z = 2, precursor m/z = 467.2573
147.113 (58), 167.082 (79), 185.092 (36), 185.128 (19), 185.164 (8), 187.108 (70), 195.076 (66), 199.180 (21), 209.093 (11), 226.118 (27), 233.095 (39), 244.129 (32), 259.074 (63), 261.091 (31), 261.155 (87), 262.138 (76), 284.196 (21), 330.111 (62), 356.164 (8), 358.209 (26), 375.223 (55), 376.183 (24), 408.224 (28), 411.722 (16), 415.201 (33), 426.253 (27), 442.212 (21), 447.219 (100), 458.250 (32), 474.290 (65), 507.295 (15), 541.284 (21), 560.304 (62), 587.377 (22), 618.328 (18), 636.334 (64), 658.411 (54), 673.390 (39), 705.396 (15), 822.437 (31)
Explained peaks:
  147.113 y1
  244.129 y2-H2O
  259.074 b2-NH3
  262.138 y2
  284.196 internal-AIV
  330.111 b3-NH3
  375.223 y3
  442.212 b4-H2O
  458.250 p-H2O^2
  474.290 y4
  541.284 b5-H2O
  587.377 y5
  658.411 y6
Assignment: QM(+15.99)AIVLDK (near certain, 99%)
Modified residues: oxidation on M2
Formula: C40H72N10O13S
Monoisotopic mass: 932.5001 Da
Matched intensity: 37%
Cleavages seen: 6 of 7
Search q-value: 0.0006
Protein match: Protein translocase subunit SecD (secD, A0A150WDA3)
Organism: Bdellovibrio bacteriovorus
Neutral mass: 932.500 Da

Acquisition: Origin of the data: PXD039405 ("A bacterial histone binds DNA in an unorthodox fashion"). Enzyme: trypsin. MS2 fragmentation method: HCD.